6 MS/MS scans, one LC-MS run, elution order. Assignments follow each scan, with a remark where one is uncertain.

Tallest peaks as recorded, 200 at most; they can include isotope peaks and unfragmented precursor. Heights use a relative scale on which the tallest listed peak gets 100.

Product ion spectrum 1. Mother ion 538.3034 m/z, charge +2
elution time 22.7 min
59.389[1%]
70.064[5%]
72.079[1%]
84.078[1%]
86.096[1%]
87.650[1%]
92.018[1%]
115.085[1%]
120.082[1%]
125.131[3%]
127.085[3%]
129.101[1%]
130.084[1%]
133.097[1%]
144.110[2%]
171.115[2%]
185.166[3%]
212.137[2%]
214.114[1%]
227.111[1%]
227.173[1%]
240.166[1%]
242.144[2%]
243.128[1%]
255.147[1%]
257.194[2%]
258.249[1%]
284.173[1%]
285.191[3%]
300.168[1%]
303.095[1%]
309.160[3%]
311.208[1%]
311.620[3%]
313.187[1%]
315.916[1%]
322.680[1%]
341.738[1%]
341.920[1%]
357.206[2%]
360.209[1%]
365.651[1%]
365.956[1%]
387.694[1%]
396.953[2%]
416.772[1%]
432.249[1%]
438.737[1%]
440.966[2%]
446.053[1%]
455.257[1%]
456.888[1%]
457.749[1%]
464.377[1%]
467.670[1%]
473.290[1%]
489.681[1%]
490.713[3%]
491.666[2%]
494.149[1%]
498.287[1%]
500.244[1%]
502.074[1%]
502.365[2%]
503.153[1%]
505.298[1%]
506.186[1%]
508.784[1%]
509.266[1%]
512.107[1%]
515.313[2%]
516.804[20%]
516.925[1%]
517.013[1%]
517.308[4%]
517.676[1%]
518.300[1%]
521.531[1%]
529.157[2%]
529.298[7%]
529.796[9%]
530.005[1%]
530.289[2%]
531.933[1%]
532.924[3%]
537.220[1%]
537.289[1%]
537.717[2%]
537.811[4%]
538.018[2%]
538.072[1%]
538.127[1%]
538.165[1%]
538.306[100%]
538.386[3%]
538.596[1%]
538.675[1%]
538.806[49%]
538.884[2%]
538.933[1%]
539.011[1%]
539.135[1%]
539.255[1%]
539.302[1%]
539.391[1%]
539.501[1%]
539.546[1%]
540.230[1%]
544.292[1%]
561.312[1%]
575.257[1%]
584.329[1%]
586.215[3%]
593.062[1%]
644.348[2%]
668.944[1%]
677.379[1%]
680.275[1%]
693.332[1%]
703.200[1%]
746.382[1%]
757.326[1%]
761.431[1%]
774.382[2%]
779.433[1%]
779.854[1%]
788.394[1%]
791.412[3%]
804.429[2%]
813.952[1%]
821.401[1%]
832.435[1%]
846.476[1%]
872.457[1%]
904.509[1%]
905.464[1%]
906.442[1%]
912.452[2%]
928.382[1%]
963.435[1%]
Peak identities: none
Likeliest peptide: unidentified

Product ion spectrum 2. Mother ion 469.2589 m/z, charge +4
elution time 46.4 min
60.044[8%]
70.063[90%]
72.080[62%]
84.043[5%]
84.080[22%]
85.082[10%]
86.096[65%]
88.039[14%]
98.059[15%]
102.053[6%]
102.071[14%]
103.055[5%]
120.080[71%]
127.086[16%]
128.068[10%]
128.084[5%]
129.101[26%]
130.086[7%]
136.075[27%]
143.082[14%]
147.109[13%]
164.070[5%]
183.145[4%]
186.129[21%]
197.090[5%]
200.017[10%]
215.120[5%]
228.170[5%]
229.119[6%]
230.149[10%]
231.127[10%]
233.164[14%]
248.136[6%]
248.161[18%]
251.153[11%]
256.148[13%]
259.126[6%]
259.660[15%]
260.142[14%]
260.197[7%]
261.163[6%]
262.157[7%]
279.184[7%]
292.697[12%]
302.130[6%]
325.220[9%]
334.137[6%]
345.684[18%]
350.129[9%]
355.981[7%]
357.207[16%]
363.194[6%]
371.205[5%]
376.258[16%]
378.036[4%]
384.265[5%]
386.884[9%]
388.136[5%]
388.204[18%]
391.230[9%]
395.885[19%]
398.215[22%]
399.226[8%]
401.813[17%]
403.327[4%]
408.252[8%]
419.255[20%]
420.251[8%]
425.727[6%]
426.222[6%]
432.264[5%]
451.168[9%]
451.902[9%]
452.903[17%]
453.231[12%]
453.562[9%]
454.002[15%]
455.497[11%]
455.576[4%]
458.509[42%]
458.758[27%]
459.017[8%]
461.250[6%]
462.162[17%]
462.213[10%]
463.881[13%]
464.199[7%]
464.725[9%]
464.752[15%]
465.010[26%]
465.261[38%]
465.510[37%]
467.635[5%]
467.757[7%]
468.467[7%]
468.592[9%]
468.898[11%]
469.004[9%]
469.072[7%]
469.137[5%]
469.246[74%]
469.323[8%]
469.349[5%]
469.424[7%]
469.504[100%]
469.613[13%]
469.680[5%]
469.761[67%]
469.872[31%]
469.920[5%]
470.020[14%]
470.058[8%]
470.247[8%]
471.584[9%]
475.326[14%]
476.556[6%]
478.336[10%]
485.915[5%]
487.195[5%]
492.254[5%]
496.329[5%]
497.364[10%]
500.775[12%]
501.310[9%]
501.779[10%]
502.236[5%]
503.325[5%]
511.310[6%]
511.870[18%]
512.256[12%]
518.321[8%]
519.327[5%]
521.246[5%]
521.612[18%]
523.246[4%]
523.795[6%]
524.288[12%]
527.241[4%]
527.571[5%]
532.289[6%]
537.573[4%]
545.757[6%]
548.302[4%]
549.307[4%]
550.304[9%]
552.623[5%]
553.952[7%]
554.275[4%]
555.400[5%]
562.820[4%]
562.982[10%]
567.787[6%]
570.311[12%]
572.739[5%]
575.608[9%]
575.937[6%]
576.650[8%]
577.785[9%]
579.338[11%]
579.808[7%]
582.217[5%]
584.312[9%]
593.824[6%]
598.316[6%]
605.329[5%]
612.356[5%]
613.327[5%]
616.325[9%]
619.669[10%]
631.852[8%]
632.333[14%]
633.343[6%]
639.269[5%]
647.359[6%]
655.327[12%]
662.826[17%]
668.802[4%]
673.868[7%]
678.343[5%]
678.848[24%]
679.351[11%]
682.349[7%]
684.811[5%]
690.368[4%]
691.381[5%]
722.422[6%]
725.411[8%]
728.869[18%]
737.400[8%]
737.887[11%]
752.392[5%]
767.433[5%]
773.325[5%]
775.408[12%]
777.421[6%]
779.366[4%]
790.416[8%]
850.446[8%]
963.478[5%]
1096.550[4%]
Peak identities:
70.06  P immonium
120.08  F immonium
86.10  L/I immonium
72.08  V immonium
465.26  p-NH3⁴⁺+i
465.51  p-NH3⁴⁺+2i
136.08  Y immonium
465.01  p-NH3⁴⁺
129.10  y1-H2O
678.85  b12²⁺
398.22  b3
84.08  K-NH3 immonium
419.26  y3
388.20  b6²⁺
248.16  y2
345.68  y6²⁺
452.90  b12³⁺
464.75  p-H2O⁴⁺
88.04  D immonium
233.16  a2
256.15  b4²⁺
147.11  y1
500.78  b8²⁺
775.41  b6
679.35  b12²⁺+i
251.15  y4-NH3²⁺
230.15  y2-H2O
501.31  y4-NH3
584.31  b10-NH3²⁺
550.30  y10²⁺
616.33  y5-NH3
60.04  S immonium
576.65  b15³⁺
631.85  y11²⁺
518.32  y4
682.35  y12²⁺
130.09  y1-NH3
261.16  b2
519.33  y4+i
485.92  b13³⁺
612.36  b5
690.37  y6
Likeliest peptide: FIHLTYKPPSGDVK(carb)TK, 0.85; FIHLTYK(carb)PPSGDVKTK, 0.05
PTMs: carbamylation on K14; Chemical formula: C87H136N22O24; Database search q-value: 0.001

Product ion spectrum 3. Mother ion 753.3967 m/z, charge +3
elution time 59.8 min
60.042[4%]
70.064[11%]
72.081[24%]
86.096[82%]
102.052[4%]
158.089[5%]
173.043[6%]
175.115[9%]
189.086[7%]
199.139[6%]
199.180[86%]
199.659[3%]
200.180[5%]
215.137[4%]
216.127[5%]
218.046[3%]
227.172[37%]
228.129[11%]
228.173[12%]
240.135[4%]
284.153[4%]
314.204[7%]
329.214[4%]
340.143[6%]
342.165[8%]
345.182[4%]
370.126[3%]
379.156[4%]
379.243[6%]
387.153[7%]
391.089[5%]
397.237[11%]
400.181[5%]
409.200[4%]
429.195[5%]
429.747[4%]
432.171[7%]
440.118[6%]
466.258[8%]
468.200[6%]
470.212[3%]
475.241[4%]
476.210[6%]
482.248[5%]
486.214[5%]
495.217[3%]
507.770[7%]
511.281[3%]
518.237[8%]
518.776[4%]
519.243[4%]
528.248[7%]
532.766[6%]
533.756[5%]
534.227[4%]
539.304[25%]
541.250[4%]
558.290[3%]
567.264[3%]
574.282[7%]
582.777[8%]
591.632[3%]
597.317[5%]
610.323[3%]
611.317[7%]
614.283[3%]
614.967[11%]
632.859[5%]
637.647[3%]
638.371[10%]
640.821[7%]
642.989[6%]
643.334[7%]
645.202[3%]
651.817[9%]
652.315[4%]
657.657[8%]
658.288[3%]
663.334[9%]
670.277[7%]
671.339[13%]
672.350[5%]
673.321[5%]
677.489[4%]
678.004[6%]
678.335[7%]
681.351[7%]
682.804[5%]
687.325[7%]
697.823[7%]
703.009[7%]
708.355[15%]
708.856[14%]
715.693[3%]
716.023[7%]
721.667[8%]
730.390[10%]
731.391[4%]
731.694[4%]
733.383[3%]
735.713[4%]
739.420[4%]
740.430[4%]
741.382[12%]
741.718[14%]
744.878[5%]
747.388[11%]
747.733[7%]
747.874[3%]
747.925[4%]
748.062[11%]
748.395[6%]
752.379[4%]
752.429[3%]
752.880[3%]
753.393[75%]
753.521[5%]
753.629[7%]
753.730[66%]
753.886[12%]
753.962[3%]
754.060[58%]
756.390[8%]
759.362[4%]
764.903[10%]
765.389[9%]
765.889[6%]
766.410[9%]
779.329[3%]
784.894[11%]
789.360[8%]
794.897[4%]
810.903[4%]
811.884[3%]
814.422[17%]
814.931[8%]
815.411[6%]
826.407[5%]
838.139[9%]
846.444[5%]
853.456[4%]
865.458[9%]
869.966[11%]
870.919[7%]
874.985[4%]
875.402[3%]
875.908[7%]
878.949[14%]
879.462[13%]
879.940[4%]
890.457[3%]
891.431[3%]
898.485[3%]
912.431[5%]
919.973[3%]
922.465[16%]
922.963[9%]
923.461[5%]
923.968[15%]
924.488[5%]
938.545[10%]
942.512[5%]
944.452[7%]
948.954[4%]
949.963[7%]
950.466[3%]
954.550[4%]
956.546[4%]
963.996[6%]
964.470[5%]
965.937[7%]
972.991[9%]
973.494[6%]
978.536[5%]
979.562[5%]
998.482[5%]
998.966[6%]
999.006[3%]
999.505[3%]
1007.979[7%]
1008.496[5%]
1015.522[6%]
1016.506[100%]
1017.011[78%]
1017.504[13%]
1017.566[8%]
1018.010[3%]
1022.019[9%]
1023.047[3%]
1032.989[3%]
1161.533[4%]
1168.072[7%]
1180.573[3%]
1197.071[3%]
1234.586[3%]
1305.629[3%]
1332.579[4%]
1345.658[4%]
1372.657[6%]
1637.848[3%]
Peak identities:
1016.51  y19²⁺
199.18  a2
86.10  L/I immonium
1017.01  y19²⁺+i
753.39  p³⁺
753.73  p³⁺+i
754.06  p³⁺+2i
227.17  b2
539.30  y5
72.08  V immonium
814.42  y15²⁺
922.47  y17²⁺
708.36  y13²⁺
878.95  y16²⁺
708.86  y13²⁺+i
1017.50  y19²⁺+2i
228.17  b2+i
748.06  p-NH3³⁺+i
747.39  p-H2O³⁺
70.06  P immonium
397.24  b4-H2O
730.39  b7
764.90  y14²⁺
938.55  b9-H2O
638.37  y6
922.96  y17²⁺+i
175.12  y1
651.82  y12²⁺
972.99  y18²⁺
814.93  y15²⁺+i
756.39  y14-NH3²⁺
1007.98  y19-NH3²⁺
189.09  internal ST
747.73  p-NH3³⁺
678.34  y19³⁺+i
314.20  b3
973.49  y18²⁺+i
748.40  p-NH3³⁺+2i
678.00  y19³⁺
964.00  y18-H2O²⁺
964.47  y18-NH3²⁺
923.46  y17²⁺+2i
853.46  y8
731.39  b7+i
739.42  y7
652.32  y12²⁺+i
956.55  b9
740.43  y7+i
1018.01  y19²⁺+3i
Likeliest peptide: LISTSEVILPNSENTVGGHLR plus a sodium ion in place of a proton (+21.982 Da), site not determined, 0.90

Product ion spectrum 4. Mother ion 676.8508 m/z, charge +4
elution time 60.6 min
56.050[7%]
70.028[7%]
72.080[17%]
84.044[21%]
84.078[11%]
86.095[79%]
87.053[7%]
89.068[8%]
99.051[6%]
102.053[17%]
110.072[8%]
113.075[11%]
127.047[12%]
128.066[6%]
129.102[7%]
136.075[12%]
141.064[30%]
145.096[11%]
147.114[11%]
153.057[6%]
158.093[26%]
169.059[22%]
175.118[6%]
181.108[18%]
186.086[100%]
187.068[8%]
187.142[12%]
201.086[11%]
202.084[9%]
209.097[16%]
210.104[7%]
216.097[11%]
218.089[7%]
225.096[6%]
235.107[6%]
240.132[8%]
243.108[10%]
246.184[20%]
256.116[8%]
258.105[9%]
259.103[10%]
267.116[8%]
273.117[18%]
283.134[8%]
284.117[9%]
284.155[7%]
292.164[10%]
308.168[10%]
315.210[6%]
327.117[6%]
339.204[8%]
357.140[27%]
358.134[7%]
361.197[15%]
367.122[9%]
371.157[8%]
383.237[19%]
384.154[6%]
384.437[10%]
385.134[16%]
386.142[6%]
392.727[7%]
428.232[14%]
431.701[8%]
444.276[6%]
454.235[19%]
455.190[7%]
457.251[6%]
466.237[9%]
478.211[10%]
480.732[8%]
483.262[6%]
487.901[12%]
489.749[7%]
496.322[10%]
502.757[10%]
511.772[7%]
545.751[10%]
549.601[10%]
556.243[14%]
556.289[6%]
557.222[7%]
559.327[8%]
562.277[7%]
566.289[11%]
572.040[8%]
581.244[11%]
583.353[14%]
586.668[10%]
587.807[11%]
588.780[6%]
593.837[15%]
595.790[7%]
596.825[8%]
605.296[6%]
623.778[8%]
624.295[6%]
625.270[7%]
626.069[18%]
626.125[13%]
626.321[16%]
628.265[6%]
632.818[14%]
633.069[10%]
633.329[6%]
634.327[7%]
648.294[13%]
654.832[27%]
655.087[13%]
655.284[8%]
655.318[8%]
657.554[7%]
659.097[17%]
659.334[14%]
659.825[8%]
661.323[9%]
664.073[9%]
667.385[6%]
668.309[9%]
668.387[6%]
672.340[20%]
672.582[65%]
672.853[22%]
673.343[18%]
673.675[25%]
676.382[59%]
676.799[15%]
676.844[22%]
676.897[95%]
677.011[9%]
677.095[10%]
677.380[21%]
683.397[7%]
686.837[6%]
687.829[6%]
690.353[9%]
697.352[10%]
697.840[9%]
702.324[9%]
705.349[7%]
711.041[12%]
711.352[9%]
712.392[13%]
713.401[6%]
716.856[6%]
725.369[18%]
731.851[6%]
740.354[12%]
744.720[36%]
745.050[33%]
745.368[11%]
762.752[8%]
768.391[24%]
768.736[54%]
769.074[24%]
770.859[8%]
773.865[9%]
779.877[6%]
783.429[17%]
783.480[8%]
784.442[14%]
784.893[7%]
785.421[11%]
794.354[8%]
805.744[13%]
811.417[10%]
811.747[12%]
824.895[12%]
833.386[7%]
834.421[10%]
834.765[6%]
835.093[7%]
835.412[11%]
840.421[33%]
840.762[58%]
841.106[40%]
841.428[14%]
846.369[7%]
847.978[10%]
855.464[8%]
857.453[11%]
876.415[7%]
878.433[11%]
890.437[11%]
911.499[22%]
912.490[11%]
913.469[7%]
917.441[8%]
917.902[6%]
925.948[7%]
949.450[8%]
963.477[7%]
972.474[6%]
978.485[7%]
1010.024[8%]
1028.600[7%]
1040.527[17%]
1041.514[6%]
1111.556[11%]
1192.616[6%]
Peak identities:
186.09  b2
86.10  L/I immonium
654.83  y13-NH3²⁺
158.09  a2
911.50  y9
169.06  b2-NH3
84.04  E-H2O immonium
672.34  p-NH3⁴⁺
246.18  y2
383.24  y3
273.12  b3
783.43  y7
72.08  V immonium
102.05  E immonium
1040.53  y10
385.13  b4-NH3
556.24  b6-H2O
583.35  y5
712.39  y6
740.35  b15²⁺
136.08  Y immonium
147.11  y1
1111.56  y11
496.32  y4
243.11  internal GNA
690.35  y14-NH3²⁺
258.11  internal AEG
110.07  H immonium
511.77  y10-H2O²⁺
455.19  b5-H2O
129.10  y1-H2O
557.22  b6-NH3
588.78  b12-NH3²⁺
731.85  b15-NH3²⁺
713.40  y6+i
384.15  b4-H2O
556.29  y11²⁺
Likeliest peptide: ANSEATLGTYKGNATLAEGAAESLHVK picked at isotope +1, 0.98
PTMs: none; Chemical formula: C115H187N33O42; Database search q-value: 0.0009

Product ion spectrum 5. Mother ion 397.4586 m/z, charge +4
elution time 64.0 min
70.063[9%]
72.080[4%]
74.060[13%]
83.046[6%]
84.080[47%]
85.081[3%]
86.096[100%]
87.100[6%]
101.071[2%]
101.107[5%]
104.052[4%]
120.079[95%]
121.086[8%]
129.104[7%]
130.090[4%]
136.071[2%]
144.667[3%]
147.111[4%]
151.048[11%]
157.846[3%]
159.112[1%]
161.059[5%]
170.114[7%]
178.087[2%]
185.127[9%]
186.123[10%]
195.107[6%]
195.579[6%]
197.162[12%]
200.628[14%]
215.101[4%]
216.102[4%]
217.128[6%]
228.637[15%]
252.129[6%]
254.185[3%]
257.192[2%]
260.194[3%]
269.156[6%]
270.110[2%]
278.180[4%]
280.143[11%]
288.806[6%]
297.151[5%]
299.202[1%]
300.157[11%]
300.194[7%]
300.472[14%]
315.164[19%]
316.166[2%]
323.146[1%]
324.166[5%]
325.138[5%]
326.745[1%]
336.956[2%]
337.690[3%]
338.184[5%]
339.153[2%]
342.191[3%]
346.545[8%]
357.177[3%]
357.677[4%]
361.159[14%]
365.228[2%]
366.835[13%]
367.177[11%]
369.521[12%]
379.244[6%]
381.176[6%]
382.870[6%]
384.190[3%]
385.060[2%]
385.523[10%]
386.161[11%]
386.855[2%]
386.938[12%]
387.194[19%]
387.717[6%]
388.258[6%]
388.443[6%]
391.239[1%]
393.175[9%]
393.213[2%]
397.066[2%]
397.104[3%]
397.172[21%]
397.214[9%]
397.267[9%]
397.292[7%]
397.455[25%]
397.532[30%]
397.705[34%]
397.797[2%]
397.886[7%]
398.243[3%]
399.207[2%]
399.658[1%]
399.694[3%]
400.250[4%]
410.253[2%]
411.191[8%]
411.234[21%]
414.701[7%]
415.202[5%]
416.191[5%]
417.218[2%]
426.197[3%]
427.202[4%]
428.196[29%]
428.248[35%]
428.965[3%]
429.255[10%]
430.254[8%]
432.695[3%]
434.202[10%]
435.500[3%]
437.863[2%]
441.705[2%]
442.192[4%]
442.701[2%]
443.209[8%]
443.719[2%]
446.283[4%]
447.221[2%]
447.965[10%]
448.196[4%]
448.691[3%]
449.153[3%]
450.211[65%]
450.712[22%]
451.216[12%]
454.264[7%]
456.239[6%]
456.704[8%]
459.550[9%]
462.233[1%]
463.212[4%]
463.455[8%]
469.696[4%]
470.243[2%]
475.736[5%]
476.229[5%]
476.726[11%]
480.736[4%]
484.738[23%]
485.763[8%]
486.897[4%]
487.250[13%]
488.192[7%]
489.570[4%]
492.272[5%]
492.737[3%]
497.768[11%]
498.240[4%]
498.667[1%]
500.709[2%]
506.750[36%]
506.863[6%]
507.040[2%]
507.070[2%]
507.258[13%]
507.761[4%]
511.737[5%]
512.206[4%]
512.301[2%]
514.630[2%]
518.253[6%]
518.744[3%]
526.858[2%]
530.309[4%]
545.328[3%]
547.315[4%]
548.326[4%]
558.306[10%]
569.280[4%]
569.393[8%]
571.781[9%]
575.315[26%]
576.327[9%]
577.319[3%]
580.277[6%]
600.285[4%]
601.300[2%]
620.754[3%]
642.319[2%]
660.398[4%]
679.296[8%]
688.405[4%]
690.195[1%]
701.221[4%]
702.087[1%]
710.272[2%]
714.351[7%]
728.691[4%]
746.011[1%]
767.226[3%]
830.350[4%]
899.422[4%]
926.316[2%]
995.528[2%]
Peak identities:
86.10  L/I immonium
120.08  F immonium
450.21  y8²⁺
84.08  K-NH3 immonium
506.75  y9²⁺
428.25  b4
397.71  p⁴⁺+i
575.32  b5
397.46  p⁴⁺
450.71  y8²⁺+i
315.16  b3
74.06  y1²⁺
451.22  y8²⁺+2i
186.12  b2
429.26  b4+i
576.33  y5
571.78  y10-NH3²⁺
456.70  b8²⁺
414.70  y7²⁺
388.26  y3
87.10  L/I immonium+i
580.28  y10²⁺
101.11  a1
415.20  y7²⁺+i
297.15  b3-H2O
688.41  b6
899.42  y8
72.08  V immonium
498.24  y9-NH3²⁺
600.29  b11²⁺
448.20  b8-NH3²⁺
147.11  y1
400.25  a4
260.19  y2
447.22  internal GELF
316.17  b3+i
101.07  Q immonium
Likeliest peptide: KGELFLADVSTQLK and a calcium ion in place of two protons (+37.947 Da), position not fixed by the fragments, 0.90

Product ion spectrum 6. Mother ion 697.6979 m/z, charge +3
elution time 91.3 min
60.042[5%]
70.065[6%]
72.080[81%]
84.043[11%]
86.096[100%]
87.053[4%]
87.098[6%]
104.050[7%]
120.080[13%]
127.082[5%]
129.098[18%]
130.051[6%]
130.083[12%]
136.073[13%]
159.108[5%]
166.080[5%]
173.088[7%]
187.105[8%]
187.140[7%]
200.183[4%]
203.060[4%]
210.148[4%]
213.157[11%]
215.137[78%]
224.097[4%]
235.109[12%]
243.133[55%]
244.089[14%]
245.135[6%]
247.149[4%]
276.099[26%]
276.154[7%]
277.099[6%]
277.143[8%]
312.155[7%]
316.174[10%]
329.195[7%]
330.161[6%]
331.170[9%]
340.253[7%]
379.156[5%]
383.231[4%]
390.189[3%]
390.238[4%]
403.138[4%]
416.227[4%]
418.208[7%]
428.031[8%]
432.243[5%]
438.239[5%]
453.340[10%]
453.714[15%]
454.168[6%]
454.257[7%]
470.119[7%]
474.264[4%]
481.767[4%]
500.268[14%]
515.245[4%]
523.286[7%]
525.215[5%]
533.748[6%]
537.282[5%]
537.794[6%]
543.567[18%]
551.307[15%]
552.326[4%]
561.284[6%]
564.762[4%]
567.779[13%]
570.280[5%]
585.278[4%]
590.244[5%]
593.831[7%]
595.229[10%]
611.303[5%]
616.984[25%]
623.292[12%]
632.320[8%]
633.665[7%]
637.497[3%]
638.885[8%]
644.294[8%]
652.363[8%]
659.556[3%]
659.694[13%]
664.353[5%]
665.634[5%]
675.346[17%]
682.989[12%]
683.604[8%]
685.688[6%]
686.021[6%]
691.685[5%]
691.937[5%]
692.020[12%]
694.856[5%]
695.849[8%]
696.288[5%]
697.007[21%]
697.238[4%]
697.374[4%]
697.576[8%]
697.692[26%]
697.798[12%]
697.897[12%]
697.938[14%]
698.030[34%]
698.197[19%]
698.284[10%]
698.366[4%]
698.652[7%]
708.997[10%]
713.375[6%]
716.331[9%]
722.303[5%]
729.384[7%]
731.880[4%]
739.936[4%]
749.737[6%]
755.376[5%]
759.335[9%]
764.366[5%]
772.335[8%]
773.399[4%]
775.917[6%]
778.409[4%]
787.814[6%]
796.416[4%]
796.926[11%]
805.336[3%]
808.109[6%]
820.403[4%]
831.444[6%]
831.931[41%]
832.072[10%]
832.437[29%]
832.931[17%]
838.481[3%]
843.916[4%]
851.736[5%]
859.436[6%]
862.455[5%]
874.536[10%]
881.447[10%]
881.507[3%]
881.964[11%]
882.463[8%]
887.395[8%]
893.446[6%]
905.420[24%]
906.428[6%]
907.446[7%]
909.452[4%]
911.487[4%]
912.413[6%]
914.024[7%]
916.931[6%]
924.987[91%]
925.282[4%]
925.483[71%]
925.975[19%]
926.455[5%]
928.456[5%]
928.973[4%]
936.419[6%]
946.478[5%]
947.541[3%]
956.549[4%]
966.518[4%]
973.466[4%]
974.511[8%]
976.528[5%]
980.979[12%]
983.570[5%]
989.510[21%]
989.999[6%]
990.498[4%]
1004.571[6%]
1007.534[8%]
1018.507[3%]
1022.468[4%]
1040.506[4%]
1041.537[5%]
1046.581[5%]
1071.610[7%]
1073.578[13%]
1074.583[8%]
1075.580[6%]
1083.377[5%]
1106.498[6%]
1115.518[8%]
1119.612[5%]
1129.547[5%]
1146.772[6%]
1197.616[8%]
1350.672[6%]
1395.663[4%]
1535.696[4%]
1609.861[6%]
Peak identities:
86.10  L/I immonium
924.99  y18²⁺
72.08  V immonium
215.14  a2
925.48  y18²⁺+i
243.13  b2
831.93  y16²⁺
832.44  y16²⁺+i
697.69  p³⁺
616.98  y18³⁺
905.42  y9
989.51  y19²⁺
832.93  y16²⁺+2i
500.27  b5
1073.58  b10
980.98  y19-NH3²⁺
692.02  p-NH3³⁺
213.16  internal LV
84.04  E-H2O immonium
881.45  y17²⁺
1074.58  b10+i
632.32  y6
187.11  internal SV
974.51  b9
887.40  y9-H2O
312.16  b3-H2O
276.15  y2
1075.58  b10+2i
87.10  L/I immonium+i
561.28  y5
330.16  b3
70.07  P immonium
906.43  y9+i
432.24  y4
764.37  b7
691.69  p-H2O³⁺
664.35  y13²⁺
796.42  y15²⁺
1018.51  y10
Likeliest peptide: IESVAELPLVISDAAEGVEK with a sodium ion in place of a proton (+21.982 Da) (unlocalised), 0.90

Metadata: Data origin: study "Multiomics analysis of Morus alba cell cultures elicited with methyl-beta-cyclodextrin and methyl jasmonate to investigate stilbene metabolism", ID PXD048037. The sample under study is from Morus alba. Recorded for this sample: material: suspension culture cells; extract: total protein, phenol extraction, tryptic digest. Digested with trypsin. The fragmentation method was CID, and the measurements were made on 6550 iFunnel Q-TOF LC/MS.